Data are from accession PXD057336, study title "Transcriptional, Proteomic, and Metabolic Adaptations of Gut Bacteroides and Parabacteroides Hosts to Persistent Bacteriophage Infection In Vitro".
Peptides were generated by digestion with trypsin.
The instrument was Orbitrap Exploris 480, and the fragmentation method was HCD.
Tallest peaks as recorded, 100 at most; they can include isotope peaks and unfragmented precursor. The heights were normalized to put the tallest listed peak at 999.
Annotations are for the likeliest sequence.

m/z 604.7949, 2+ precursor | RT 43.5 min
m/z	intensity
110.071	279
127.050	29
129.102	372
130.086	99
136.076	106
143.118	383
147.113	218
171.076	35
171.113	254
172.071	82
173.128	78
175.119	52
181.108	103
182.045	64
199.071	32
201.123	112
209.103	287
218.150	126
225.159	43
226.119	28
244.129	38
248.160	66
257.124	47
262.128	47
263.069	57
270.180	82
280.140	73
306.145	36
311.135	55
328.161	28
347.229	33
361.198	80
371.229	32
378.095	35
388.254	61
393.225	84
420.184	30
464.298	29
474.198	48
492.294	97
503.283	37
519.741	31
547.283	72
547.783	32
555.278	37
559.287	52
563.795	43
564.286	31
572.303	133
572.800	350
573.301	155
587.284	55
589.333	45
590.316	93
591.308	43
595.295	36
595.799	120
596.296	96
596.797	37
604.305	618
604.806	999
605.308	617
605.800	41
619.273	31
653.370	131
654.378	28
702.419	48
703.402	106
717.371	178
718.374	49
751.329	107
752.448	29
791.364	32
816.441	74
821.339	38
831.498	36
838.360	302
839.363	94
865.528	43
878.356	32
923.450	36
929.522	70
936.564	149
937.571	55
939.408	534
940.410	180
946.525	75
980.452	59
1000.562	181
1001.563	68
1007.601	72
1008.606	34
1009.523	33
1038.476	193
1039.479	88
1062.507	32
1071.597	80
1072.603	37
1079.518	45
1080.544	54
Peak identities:
147.113,y1+
248.160,y2+
347.229,y3+
751.329,y6+
838.360,y7+
939.408,y8+
1038.476,y9+
519.741,y9++
171.113,b2+
270.180,b3+
371.229,b4+
129.102,y1-H2O+
130.086,y1-NH3+
821.339,y7-NH3+
143.118,a2+
839.363,y7+ M+1
940.410,y8+ M+1
1039.479,y9+ M+1
Likeliest peptide: GIVTSC[Carbamidomethyl]DEVTK (near certain)
PTMs: carbamidomethylation on C6
Molecular formula: C49H85N13O20S
Calculated monoisotopic mass: 1207.5755 Da
Error: -0.2 ppm
Intensity explained: 28%
Bonds covered: 7 of 10
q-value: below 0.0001
Neutral mass: 1207.575 Da
Order taken from the database: G1-I2, C6-E8
Likely also present: HAALVPM[Oxidation]QVAR, charge 2, m/z 604.83; its peaks: y1+ 175.119, b2+ 209.103, b3+ 280.140, b4+ 393.225, b5+ 492.294, y6+ 717.371, y7+ 816.441, y8+ 929.522, y9+ 1000.562, y10+ 1071.597